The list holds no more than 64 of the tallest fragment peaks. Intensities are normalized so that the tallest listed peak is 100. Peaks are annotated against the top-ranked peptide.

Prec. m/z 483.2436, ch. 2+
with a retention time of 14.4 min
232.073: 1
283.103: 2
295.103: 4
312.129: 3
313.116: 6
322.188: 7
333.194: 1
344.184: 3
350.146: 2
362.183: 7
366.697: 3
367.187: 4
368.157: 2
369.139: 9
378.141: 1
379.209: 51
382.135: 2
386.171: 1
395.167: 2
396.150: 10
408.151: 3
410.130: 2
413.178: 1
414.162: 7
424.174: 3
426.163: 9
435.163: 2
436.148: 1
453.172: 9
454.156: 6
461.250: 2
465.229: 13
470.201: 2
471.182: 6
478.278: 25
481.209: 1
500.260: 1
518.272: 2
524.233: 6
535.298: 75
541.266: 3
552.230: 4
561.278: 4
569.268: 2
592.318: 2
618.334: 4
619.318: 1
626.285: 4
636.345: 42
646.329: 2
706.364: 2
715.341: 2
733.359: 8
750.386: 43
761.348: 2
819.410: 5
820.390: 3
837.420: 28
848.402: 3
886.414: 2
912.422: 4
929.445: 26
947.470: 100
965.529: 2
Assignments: {"312.13": "b3-18", "313.12": "b3-17", "322.19": "y2", "362.18": "y3-17", "366.70": "y7-18(2+)", "367.19": "y7-17(2+)", "379.21": "y3", "413.18": "b4-18", "414.16": "b4-17", "461.25": "y4-17", "470.20": "b5-18", "471.18": "b5-17", "478.28": "y4", "518.27": "y5-17", "535.30": "y5", "569.27": "b6-18", "618.33": "y6-18", "619.32": "y6-17", "626.29": "b7-18", "636.35": "y6", "733.36": "y7-17", "750.39": "y7", "819.41": "y8-18", "820.39": "y8-17", "837.42": "y8"}
Best candidate: QSNTGVGFR
Confidence: 0.99
Not ruled out: none in contention
Mods: none | Monoisotopic mass: 964.4726 Da | Precursor error: +0.0 ppm | Backbone bonds with an ion: 7 of 8 | Species: Caulobacter vibrioides | Precursor neutral mass: 964.473 Da | Stretches of unproven order: F8-R9

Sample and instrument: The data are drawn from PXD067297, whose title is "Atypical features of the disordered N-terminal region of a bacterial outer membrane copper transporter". Sample origin: Caulobacter vibrioides NA1000. Recorded for this sample: strain: NA1000; medium: PYE. Protease used: trypsin. For these measurements the instrument was timsTOF Pro.